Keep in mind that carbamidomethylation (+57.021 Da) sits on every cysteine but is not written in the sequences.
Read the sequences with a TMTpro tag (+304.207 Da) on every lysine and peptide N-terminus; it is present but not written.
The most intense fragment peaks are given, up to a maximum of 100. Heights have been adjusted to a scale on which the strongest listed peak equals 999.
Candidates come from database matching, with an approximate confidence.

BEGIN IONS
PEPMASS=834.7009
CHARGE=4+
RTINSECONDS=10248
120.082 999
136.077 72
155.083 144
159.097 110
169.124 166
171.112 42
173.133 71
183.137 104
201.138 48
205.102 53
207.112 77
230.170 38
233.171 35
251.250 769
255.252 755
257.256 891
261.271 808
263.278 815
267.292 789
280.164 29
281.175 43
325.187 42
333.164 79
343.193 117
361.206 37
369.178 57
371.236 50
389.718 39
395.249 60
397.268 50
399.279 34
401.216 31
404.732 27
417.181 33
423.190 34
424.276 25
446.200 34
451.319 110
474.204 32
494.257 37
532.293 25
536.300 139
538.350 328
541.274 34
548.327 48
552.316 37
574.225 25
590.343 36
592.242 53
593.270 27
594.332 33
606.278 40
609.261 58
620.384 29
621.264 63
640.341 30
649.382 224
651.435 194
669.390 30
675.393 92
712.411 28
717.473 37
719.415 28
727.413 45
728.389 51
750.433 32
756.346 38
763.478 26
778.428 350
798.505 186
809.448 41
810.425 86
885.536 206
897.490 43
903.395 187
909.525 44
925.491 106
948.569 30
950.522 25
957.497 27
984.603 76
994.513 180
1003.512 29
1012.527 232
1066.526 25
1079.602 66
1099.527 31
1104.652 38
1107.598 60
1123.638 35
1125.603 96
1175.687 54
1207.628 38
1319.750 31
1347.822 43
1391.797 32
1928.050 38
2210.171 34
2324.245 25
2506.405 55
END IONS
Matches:
* SGSLEFSIPGQPNDFFPVQVSFISK, 0.99
Mods: only the fixed ones
Theoretical neutral mass: 3334.7735 Da
Precursor mass error: +0.3 ppm
Bond coverage: 12 of 24
Observed mass: 3334.774 Da
Residues the ladder does not order: S1-S3, P9-Q19
Explained peaks: 120.082 Imm-F | 325.187 internal PVQ | 451.319 y1 | 536.300 b3 | 538.350 y2 | 548.327 y7-NH3^2 | 609.261 internal PGQPND | 621.264 internal PNDFF | 649.382 b4 | 651.435 y3 | 719.415 y10-H2O^2 | 750.433 a5 | 778.428 b5 | 798.505 y4 | 885.536 y5 | 925.491 b6 | 984.603 y6 | 994.513 b7-H2O | 1012.527 b7 | 1107.598 b8-H2O | 1125.603 b8 | 2324.245 y18

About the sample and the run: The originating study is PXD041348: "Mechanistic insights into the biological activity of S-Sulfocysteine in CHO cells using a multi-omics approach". Taxon: Cricetulus griseus. Sample conditions: run type: fraction series; strain: CHO-K1 GS; material: cells; extract: tryptic peptides, high pH reversed-phase fraction; fraction: fraction 4. Digestion enzyme: trypsin. Run on timsTOF Pro.